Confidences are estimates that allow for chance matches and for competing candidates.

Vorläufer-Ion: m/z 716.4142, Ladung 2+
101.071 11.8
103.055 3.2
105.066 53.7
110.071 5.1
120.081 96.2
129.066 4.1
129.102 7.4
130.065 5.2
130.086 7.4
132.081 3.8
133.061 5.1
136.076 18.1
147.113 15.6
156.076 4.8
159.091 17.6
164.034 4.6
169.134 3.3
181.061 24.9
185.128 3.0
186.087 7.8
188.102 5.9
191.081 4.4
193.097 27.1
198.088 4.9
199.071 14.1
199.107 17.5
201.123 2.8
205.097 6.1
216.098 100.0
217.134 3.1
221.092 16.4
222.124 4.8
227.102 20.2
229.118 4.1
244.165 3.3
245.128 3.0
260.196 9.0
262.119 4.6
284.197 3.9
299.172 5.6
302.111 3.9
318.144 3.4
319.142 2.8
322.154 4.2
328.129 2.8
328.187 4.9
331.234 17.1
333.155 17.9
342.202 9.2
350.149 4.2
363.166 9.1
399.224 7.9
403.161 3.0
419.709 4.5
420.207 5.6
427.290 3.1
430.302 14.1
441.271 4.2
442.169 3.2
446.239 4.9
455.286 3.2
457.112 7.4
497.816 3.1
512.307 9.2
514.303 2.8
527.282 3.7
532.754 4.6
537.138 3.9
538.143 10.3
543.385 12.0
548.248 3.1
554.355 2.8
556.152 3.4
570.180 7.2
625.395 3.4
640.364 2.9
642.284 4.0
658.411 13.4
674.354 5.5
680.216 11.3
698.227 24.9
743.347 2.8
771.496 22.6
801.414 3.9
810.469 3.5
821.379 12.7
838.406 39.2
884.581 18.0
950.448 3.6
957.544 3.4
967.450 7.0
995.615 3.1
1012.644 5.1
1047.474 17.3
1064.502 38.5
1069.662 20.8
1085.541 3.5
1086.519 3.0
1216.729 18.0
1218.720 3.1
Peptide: SQFGQILDIVALK
Certainty: very strong
Modifications: none
Formula: C66H110N16O19
Monoisotopic mass: 1430.8133 Da
Bond coverage: 11 of 12
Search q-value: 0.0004
Taxon: Drosophila melanogaster
Specificity: one end was not made by the enzyme
Ions assigned: Q immonium (101.07), F immonium (120.08), y(1)-H2O (129.10), y(1)-NH3 (130.09), y(1) (147.11), a(2) (188.10), b(2)-H2O (198.09), b(2)-NH3 (199.07), b(2) (216.10), y(2) (260.20), IVA internal (284.20), GQI internal (299.17), DIV internal (328.19), y(3) (331.23), QFG internal (333.16), ILD internal (342.20), b(3) (363.17), DIVA internal (399.22), b(4)-NH3 (403.16), y(4) (430.30), LDIV internal (441.27), FGQI internal (446.24), ILDI internal (455.29), y(9)-H2O++ (497.82), y(5) (543.39), b(5) (548.25), y(6) (658.41), y(7) (771.50), y(8) (884.58), y(9)-NH3 (995.62), y(9) (1012.64), y(10) (1069.66), y(11) (1216.73)

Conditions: The material is from Drosophila melanogaster. Peptides were produced with trypsin as the protease. Which instrument and fragmentation? Q Exactive and HCD.